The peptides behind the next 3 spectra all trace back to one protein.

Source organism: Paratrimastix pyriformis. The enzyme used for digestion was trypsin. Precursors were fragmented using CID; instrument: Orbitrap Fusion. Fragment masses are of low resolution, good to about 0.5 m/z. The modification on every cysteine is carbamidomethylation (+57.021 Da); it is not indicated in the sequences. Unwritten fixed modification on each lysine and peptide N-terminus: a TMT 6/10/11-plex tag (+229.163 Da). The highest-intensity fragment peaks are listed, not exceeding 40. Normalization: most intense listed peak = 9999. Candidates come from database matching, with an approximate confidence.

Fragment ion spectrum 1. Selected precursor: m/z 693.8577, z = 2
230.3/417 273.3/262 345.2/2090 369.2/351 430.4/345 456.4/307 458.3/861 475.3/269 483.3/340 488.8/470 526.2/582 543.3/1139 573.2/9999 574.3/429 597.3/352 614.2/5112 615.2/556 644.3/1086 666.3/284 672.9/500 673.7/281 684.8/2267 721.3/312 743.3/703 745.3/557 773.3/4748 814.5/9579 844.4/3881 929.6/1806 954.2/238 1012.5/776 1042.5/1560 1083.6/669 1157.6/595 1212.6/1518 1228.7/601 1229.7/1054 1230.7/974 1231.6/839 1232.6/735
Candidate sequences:
#1 DLDAEAPAAER - firm
Peak assignments: 543.3 y5; 614.2 y6 +A; 743.3 y7 +E; 814.5 y8 +A; 929.6 y9 +D; 1042.5 y10 +L; 345.2 b1 +D; 458.3 b2 +L; 573.2 b3 +D; 644.3 b4 +A; 773.3 b5 +E; 844.4 b6 +A; 1012.5 b8 +PA; 1083.6 b9 +A; 1212.6 b10 +E; 526.2 y5-NH3; 597.3 y6-NH3; 456.4 y9-H2O(2+); 430.4 a2; 745.3 a5; 684.8 precursor-H2O(2+); 574.3 b3 M+1; 615.2 y6 M+1

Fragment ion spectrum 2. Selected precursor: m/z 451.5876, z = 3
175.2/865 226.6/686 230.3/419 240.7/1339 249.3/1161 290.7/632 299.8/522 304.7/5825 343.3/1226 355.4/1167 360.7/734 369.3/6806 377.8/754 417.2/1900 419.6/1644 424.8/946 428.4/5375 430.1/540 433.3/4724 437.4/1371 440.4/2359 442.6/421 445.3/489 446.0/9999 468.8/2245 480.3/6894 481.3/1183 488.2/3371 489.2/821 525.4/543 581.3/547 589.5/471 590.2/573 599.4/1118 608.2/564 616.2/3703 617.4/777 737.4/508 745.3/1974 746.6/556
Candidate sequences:
#1 LHQEQAIER - firm
Peak assignments: 175.2 y1 +R; 417.2 y3 +IE; 488.2 y4 +A; 616.2 y5 +Q; 745.3 y6 +E; 437.4 y7(2+) +Q; 343.3 b1 +L; 480.3 b2 +H; 240.7 b2(2+); 608.2 b3 +Q; 304.7 b3(2+); 737.4 b4 +E; 369.3 b4(2+); 433.3 b5(2+) +Q; 468.8 b6(2+) +A; 525.4 b7(2+) +I; 299.8 y5-H2O(2+); 428.4 y7-H2O(2+); 481.3 b2 M+1; 489.2 y4 M+1; 617.4 y5 M+1

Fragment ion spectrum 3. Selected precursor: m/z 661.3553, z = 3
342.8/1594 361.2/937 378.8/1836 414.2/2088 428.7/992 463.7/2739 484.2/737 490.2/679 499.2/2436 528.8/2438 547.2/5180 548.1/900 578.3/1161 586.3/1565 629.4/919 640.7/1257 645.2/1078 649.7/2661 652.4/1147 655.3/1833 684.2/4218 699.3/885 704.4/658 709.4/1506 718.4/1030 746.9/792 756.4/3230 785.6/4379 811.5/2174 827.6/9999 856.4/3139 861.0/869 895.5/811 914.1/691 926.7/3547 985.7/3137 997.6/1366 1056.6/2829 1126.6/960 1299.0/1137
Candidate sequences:
#1 LENLGAVAEATHGEVSR - firm
Peak assignments: 361.2 y3 +VSR; 490.2 y4 +E; 547.2 y5 +G; 684.2 y6 +H; 342.8 y6(2+); 785.6 y7 +T; 856.4 y8 +A; 985.7 y9 +E; 1056.6 y10 +A; 528.8 y10(2+); 578.3 y11(2+) +V; 586.3 b3 +LEN; 378.8 b5(2+) +LG; 827.6 b6 +A; 926.7 b7 +V; 997.6 b8 +A; 499.2 b8(2+); 1126.6 b9 +E; 1299.0 b11 +AT; 718.4 b12(2+) +H; 861.0 b15(2+) +GEV; 484.2 y9-H2O(2+); 709.4 b12-H2O(2+); 895.5 b16-H2O(2+); 428.7 y8(2+) or y13(3+); 699.3 y14(2+) or b4; 811.5 b14(2+) or y16-H2O(2+); 548.1 y5 M+1

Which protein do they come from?
RING-type E3 ubiquitin transferase (PAPYR_300, A0ABQ8UZ66).

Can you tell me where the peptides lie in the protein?
LENLGAVAEATHGEVSR (743-759), LHQEQAIER (966-974), DLDAEAPAAER (980-990).

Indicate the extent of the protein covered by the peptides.
Sequence coverage is 3% (37 of 1088 residues).